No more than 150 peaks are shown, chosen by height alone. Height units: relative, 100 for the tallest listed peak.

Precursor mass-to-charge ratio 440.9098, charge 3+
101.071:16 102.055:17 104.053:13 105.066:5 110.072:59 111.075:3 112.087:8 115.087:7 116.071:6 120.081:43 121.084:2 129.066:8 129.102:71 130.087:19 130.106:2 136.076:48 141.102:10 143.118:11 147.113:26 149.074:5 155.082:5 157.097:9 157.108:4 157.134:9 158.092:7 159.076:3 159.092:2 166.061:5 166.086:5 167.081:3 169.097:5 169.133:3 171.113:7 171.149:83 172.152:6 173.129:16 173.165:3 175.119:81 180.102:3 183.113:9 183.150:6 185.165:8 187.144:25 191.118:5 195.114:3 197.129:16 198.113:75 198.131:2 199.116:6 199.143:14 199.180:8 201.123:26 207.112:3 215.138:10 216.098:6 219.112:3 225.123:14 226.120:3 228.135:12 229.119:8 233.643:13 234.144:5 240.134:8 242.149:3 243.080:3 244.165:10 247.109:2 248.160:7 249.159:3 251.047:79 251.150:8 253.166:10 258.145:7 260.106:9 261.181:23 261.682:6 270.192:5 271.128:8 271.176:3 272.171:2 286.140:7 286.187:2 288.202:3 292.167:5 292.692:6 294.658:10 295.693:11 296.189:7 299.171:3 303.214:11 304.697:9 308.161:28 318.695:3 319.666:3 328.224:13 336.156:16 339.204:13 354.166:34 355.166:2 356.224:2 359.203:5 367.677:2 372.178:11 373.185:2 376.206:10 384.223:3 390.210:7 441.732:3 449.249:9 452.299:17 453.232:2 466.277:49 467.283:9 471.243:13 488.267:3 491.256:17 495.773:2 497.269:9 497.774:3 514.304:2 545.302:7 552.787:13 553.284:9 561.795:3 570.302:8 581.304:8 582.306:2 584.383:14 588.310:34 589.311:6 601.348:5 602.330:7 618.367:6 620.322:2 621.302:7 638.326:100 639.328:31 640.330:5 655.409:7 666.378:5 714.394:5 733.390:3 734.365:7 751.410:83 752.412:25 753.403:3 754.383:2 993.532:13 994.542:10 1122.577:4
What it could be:
1. VVEK[Glutaryl]IGDYKR	90%
Elemental formula: C59H97N15O19; Precursor mass error: -0.7 ppm; Matched intensity: 39%; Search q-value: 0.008; Protein: Paired box protein Pax-8 (PAX8, Q06710); Location: 88-97; Species: Homo sapiens; Neutral mass: 1319.708 Da
Fragment ions: 102.06 [imm E] | 112.09 [imm R-NH3] | 136.08 [imm Y] | 157.11 [y1-H2O] | 158.09 [y1-NH3] | 171.15 [a2] | 172.15 [a2 iso1] | 175.12 [y1] | 199.14 [b2] | 233.64 [y3++] | 234.14 [y3++ iso1] | 286.14 [IGD internal] | 286.19 [y2-NH3] | 303.21 [y2] | 319.67 [y5++] | 376.21 [y6++] | 449.25 [y3-NH3] | 453.23 [VEK[Glutaryl]-H2O internal] | 466.28 [y3] | 467.28 [y3 iso1] | 471.24 [VEK[Glutaryl] internal] | 488.27 [y7-H2O++] | 497.27 [y7++] | 497.77 [y7++ iso1] | 552.79 [y8-H2O++] | 553.28 [y8-H2O++ iso1] | 561.80 [y8++] | 581.30 [y4] | 582.31 [y4 iso1] | 620.32 [y5-H2O] | 621.30 [y5-NH3] | 638.33 [y5] | 639.33 [y5 iso1] | 640.33 [y5 iso2] | 666.38 [b5-NH3] | 733.39 [y6-H2O] | 751.41 [y6] | 752.41 [y6 iso1] | 993.53 [y7] | 994.54 [y7 iso1] | 1122.58 [y8]

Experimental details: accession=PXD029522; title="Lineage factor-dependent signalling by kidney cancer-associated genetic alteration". Sampled organism(s): Homo sapiens. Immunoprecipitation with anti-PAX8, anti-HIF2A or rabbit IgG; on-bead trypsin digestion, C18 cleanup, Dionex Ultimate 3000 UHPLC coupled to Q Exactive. Experimental condition: material: cells; health: clear cell renal cell carcinoma; treatment: anti-PAX8 pull-down. Proteolysis was carried out with trypsin. Setup: Q Exactive, HCD.